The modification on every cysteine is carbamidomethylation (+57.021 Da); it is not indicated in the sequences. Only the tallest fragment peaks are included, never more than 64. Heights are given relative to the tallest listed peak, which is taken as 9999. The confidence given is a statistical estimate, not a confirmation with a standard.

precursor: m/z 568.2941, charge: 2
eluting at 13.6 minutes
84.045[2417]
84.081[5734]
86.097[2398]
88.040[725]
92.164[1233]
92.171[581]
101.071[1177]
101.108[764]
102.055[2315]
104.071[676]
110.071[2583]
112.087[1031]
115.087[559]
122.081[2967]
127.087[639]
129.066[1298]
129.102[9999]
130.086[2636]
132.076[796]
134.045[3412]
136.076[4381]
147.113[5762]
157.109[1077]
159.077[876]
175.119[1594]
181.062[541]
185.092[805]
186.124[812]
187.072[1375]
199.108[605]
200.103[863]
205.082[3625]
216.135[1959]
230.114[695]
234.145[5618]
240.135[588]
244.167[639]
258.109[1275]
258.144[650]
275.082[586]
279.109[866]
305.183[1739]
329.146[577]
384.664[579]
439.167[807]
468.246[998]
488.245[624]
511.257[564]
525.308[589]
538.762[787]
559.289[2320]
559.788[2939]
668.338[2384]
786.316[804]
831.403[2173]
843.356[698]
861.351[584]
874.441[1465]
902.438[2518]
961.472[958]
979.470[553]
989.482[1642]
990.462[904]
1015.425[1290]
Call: RPVGEEYASK
Chance of being right: 99%
Share of listed intensity explained: 56%
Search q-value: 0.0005
Neutral mass: 1134.574 Da
Residues the ladder does not order: P2-E6
Labelled peaks: y1-H2O at 129.102, y1 at 147.113, immonium K-NH3 at 84.081, y2 at 234.145, immonium Y at 136.076, p-H2O++ iso1 at 559.788, y1-NH3 at 130.086, b8 at 902.438, immonium E-H2O at 84.045, b6 at 668.338, p-H2O++ at 559.289, immonium E at 102.055, b7 at 831.403, y2-H2O at 216.135, y3 at 305.183, a8 at 874.441, immonium R-NH3 at 112.087, y4 at 468.246, y9-H2O at 961.472, immonium K at 101.108, y9 at 979.470

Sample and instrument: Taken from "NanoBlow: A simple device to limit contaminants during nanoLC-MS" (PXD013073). The sample was obtained from Mus musculus. Recorded for this sample: material: brain tryptic digest; dose: 100 ng peptide injected. The protease here was trypsin. The instrument was Q Exactive, and the fragmentation method was HCD.